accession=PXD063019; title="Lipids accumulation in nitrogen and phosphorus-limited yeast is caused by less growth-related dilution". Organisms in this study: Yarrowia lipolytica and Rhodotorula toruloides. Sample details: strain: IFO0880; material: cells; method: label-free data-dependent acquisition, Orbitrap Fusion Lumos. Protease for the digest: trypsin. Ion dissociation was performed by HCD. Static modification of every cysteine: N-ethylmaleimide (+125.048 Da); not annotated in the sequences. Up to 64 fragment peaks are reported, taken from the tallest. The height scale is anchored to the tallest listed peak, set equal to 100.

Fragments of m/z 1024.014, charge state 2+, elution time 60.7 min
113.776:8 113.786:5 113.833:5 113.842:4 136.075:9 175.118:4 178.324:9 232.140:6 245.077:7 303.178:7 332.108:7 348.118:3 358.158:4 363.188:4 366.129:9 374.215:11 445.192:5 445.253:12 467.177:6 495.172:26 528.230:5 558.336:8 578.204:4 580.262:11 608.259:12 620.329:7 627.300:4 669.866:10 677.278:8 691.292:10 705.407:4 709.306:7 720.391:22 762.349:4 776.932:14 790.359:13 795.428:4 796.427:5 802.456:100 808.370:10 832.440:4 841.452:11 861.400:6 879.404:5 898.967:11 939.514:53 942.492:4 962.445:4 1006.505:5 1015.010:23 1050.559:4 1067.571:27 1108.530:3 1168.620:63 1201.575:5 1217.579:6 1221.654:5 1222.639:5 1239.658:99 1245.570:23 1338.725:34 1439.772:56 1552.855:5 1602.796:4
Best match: YSDEITVATQHPFLAAAGR (high)
Elemental formula: C91H139N25O29
Calculated monoisotopic mass: 2046.0171 Da
Backbone bonds with an ion: 18 of 18
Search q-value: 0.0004
Measured neutral mass: 2046.013 Da
Peak identities: {"802.456": "y8", "1239.658": "y12", "1168.620": "y11", "1439.772": "y14", "939.514": "y9", "1338.725": "y13", "1067.571": "y10", "495.172": "b4", "1015.010": "precursor-H2O(2+)", "1245.570": "b11", "720.391": "y14(2+)", "776.932": "y15(2+)", "790.359": "b7-H2O", "445.253": "y5", "608.259": "b5", "841.452": "y16(2+)", "580.262": "a5", "374.215": "y4", "898.967": "y17(2+)", "691.292": "b6-H2O", "808.370": "b7", "669.866": "y13(2+)", "136.075": "Imm-Y", "366.129": "b3", "558.336": "y6", "620.329": "y12(2+)", "303.178": "y3", "245.077": "internal DE", "709.306": "b6", "332.108": "internal SDE", "467.177": "a4", "861.400": "b8-H2O", "232.140": "y2", "1217.579": "a11", "1222.639": "y12-NH3", "1552.855": "y15", "445.192": "internal SDEI", "1221.654": "y12-H2O", "879.404": "b8", "942.492": "y18(2+)", "358.158": "internal DEI", "962.445": "b9-H2O", "705.407": "y7", "832.440": "y16-H2O(2+)", "175.118": "y1", "348.118": "b3-H2O"}